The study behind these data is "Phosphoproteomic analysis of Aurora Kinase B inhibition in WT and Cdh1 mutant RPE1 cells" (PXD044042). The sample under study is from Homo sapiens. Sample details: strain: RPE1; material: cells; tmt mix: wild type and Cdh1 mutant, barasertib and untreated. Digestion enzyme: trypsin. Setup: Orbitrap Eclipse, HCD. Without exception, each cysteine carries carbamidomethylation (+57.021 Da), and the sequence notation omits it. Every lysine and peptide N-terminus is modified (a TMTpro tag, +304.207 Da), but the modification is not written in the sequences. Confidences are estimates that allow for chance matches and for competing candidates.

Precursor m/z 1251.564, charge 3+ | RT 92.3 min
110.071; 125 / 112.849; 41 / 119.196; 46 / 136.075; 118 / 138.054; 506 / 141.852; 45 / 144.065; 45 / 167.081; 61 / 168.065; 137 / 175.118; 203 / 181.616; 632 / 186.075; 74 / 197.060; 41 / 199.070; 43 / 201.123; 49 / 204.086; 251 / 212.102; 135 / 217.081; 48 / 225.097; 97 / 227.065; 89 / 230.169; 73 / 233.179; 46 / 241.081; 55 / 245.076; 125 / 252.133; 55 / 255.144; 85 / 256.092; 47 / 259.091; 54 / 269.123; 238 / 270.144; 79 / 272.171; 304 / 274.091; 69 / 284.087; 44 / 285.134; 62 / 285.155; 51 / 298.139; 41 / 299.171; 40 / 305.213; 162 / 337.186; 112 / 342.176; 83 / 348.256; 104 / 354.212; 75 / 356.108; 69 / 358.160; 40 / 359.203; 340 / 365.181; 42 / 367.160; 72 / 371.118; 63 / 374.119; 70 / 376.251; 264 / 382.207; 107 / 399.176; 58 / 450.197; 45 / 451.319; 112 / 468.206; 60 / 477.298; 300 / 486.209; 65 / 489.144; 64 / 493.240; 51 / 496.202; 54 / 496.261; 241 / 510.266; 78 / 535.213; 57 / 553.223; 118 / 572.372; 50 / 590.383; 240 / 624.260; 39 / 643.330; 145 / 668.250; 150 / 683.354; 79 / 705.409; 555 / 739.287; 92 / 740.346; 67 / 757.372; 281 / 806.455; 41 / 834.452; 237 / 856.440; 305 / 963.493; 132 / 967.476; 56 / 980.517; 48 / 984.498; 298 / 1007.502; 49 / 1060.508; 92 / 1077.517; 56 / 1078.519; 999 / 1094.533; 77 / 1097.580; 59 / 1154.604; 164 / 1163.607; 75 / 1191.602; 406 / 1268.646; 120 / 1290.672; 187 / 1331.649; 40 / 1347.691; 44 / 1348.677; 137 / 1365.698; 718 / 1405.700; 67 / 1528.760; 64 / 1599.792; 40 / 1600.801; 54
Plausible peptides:
#1 ATLDEEDLVDS[Phospho]LS[Phospho]EGDAYPNGLQVNFHSPR: probable, 95%
Modifications: phosphorylation on S11 and phosphorylation on S13
Monoisotopic mass: 3751.6617 Da
Explained intensity: 71%
Backbone bonds with an ion: 24 of 29
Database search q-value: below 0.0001
Protein's organism: Homo sapiens
Precursor neutral mass: 3751.670 Da
Peak annotations:
mz,ion
110.071,Imm-H
136.075,Imm-Y
175.118,y1
212.102,PN internal
217.081,DE-CO internal
225.097,HS internal
227.065,DE-H2O internal
241.081,EE-H2O internal
245.076,DE internal
255.144,y2-NH3
259.091,EE internal
269.123,PNG internal
272.171,y2
285.134,FH internal
285.155,NGL internal
299.171,GLQ internal
305.213,intact tag
342.176,y3-NH3
348.256,a1
356.108,DEE-H2O internal
358.160,LDE internal
359.203,y3
374.119,DEE internal
376.251,b1
382.207,PNGL internal
399.176,NFH internal
477.298,b2
486.209,NFHS internal
489.144,DEED internal
496.261,y4
510.266,PNGLQ internal
572.372,b3-H2O
590.383,b3
643.330,y5
683.354,y12++
705.409,b4
740.346,y6-NH3
757.372,y6
806.455,a5
834.452,b5
856.440,y7
963.493,b6
967.476,y8-NH3
984.498,y8
1060.508,b7-H2O
1078.519,b7
1097.580,y9
1154.604,y10
1163.607,a8
1191.602,b8
1268.646,y11
1290.672,b9
1347.691,y12-H2O
1348.677,y12-NH3
1365.698,y12
1405.700,b10
1528.760,y13
1599.792,y14
1600.801,y14 M+1